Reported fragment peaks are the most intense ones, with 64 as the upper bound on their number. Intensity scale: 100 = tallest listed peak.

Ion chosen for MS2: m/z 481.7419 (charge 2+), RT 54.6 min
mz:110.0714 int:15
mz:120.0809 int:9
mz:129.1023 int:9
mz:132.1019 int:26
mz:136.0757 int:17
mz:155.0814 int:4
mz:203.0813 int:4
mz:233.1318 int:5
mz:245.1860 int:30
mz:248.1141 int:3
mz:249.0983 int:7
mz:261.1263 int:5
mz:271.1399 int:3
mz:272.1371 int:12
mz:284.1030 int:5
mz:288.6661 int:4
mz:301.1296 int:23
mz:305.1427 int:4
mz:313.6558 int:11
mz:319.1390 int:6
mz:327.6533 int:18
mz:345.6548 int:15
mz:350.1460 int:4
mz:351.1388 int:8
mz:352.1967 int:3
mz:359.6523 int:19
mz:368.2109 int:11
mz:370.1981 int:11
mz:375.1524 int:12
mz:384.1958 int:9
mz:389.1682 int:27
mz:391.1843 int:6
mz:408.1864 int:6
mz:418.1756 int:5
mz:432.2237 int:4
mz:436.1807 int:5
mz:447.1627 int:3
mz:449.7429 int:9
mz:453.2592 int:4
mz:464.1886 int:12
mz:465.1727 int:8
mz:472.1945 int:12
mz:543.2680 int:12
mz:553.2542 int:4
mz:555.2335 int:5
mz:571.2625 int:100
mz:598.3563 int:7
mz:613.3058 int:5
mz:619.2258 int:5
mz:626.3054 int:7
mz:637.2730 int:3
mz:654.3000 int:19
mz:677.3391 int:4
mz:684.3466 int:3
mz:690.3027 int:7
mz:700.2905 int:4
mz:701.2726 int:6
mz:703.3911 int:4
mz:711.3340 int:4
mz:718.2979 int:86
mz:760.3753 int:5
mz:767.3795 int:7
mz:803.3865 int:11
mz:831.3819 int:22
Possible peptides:
1) YHGNVM(+15.99)LL - 0.99
Modified residues: oxidation on M6 | Formula: C43H67N11O12S | Theoretical neutral mass: 961.4691 Da | Share of listed intensity explained: 62% | Backbone bonds with an ion: 5 of 7 | Species: Homo sapiens | Measured neutral mass: 961.469 Da
Peak assignments: b5 = 571.2625; b6 = 718.2979; y2 = 245.1860; y1 = 132.1019; b2 = 301.1296; b7 = 831.3819; b6^2 = 359.6523; b6-CH4SO = 654.3000; imm. Y = 136.0757; imm. H = 110.0714; b4 = 472.1945; a5 = 543.2680; a7 = 803.3865; parent-CH4SO^2 = 449.7429; b6-NH3^2 = 351.1388; b7-CH4SO = 767.3795; y6-CH4SO = 598.3563; a6 = 690.3027; b6-NH3 = 701.2726; int. GNVM(+15.99) = 418.1756; int. M(+15.99)L-CO = 233.1318; int. M(+15.99)L = 261.1263; b6-H2O = 700.2905; b5-H2O = 553.2542; int. GNV = 271.1399

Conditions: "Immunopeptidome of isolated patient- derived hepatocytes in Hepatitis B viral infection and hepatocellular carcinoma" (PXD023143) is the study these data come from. The sample was obtained from Homo sapiens. Prep note: protease digestion skipped. Recorded with HCD fragmentation (instrument: Orbitrap Fusion Lumos).